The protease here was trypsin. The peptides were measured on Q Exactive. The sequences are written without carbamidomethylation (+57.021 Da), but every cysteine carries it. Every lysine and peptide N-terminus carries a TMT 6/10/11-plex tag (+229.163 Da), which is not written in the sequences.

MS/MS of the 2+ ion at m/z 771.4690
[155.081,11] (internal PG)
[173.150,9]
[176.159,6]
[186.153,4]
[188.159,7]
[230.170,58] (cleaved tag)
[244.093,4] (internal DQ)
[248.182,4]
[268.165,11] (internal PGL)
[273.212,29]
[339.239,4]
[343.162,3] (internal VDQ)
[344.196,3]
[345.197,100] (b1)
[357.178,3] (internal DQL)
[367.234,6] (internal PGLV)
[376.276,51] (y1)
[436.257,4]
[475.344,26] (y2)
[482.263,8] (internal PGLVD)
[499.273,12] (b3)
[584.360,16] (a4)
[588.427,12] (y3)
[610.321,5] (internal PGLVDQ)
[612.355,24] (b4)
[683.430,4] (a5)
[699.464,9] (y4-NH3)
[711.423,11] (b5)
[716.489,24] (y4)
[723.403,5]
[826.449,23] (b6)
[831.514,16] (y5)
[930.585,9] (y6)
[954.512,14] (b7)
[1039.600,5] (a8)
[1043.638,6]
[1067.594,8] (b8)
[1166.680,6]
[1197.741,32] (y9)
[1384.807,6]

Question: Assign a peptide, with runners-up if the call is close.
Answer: DPGLVDQLVK (prob. 99%)